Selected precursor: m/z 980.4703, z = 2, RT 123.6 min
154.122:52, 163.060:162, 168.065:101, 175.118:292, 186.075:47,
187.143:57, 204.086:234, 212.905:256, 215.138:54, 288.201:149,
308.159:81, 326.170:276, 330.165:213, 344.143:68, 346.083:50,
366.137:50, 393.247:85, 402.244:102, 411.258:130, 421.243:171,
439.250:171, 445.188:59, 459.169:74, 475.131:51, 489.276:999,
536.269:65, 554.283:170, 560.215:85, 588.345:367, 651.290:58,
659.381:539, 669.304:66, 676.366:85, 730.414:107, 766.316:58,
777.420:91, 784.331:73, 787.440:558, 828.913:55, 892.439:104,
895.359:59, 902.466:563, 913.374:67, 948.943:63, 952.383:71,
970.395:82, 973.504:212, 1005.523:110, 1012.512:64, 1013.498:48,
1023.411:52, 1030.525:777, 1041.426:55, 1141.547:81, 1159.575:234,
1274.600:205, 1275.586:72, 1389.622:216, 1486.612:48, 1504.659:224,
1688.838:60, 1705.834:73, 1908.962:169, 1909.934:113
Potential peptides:
#1 QLTLDDDEGADGAAVSNIR | 99%
Formula: C79H130N24O34
Monoisotopic mass: 1958.9181 Da
Mass error: +4.0 ppm
Backbone bonds with an ion: 15 of 18
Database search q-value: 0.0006
Protein: Peptidylprolyl isomerase (CHLRE_10g457000v5, A0A2K3DBL2)
Taxon: Chlamydomonas reinhardtii
Peak assignments:
y1: 175.118
int(LT-CO): 187.143
int(LT): 215.138
y2: 288.201
b3-NH3: 326.170
int(TLD): 330.165
int(LDD): 344.143
y3: 402.244
b4-NH3: 439.250
int(LDDD): 459.169
int(DDDE): 475.131
y4: 489.276
b5-NH3: 554.283
y5: 588.345
y6: 659.381
b6-NH3: 669.304
y7: 730.414
b7-NH3: 784.331
y8: 787.440
y9: 902.466
b8-NH3: 913.374
b9-NH3: 970.395
y10: 973.504
y11-H2O: 1012.512
y11-NH3: 1013.498
y11: 1030.525
b10-NH3: 1041.426
y12-H2O: 1141.547
y12: 1159.575
y13: 1274.600
y14: 1389.622
y15: 1504.659

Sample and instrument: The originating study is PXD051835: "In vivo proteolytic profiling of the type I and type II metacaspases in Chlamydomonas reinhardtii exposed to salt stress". The analysed material came from Chlamydomonas reinhardtii. Sample details: material: cells; extract: N-terminal peptides enriched by strong cation exchange; mix: wild type (light label) and metacaspase mutant (heavy label). Digestion of the proteins employed trypsin. The fragmentation method was HCD, and the measurements were made on Q Exactive HF.